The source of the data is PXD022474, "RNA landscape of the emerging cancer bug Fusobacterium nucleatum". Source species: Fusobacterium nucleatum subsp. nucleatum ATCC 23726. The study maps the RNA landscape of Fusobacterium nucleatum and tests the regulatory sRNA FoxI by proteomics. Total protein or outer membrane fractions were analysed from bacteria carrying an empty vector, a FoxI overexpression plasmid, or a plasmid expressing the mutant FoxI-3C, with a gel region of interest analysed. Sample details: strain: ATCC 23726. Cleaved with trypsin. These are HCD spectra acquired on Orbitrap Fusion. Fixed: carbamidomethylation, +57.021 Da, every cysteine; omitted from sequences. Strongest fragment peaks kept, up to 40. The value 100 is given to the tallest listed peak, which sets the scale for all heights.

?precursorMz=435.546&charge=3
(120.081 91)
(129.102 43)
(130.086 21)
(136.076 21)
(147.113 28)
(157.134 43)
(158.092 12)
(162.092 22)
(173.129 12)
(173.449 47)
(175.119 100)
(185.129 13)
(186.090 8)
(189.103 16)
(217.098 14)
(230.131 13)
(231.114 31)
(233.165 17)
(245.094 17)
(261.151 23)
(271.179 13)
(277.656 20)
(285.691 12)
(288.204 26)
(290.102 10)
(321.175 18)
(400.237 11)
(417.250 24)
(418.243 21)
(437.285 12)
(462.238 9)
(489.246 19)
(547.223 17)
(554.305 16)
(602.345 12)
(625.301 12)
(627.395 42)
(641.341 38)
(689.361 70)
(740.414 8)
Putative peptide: QFSSDVSHELR
ID confidence: 0.99
Explained intensity: 39% | Cleavages seen: 6 of 10 | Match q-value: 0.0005 | Organism: Fusobacterium nucleatum | Precursor neutral mass: 1303.616 Da | Order not fixed by the main ion series: Q1-D5
Marked peaks:
175.12  y1
120.08  imm. F
641.34  y5
288.20  y2
417.25  y3
277.66  y4++
321.18  y5++
547.22  b5-H2O
554.31  y4
271.18  y2-NH3
158.09  y1-NH3
290.10  internal SSD
740.41  y6